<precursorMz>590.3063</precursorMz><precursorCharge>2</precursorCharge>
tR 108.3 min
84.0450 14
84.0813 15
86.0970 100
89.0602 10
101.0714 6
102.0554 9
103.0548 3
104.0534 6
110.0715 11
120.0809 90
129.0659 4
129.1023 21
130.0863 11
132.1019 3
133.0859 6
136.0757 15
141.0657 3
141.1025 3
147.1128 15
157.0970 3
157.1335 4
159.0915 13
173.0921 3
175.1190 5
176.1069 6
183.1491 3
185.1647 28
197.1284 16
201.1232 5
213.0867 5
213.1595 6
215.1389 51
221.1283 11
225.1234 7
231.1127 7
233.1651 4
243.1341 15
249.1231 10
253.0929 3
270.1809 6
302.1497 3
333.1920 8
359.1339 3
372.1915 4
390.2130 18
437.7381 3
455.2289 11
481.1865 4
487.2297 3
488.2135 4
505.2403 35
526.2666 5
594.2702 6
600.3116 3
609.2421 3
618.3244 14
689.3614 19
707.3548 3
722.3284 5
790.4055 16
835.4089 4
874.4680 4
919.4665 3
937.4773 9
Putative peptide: ELFTALN[+0.9840]GWK (prob. 0.99)
PTMs: deamidation on N7
Formula: C56H82N12O16
Calculated mass: 1178.5972 Da
Mass error: +0.7 ppm
Backbone bonds with an ion: 7 of 9
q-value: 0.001
From protein: Grancalcin (gca, A0A8P4KTW0)
Protein's organism: Dicentrarchus labrax
Fragment annotation:
- 84.05: Imm-E-H2O
- 84.08: Imm-K-NH3
- 86.10: Imm-L/I
- 102.06: a1
- 120.08: Imm-F
- 129.10: y1-H2O
- 130.09: y1-NH3
- 147.11: y1
- 159.09: Imm-W
- 173.09: int TA
- 215.14: a2
- 221.13: int FT-CO
- 225.12: b2-H2O
- 231.11: int FT-H2O
- 243.13: b2
- 249.12: int FT
- 333.19: y2
- 359.13: int N[+0.9840]GW
- 372.19: b3-H2O
- 390.21: y3
- 487.23: y4-H2O
- 488.21: y4-NH3
- 505.24: y4
- 618.32: y5
- 689.36: y6
- 790.41: b7
- 919.47: y8-H2O
- 937.48: y8

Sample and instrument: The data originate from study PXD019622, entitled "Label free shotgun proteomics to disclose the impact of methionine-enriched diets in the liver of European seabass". Sample source (organism): Dicentrarchus labrax. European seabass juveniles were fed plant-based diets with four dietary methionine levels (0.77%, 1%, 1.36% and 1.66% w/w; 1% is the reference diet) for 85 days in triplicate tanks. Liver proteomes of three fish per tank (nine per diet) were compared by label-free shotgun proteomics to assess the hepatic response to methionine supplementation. Enzyme used for proteolysis: trypsin. Acquisition was done on Q Exactive.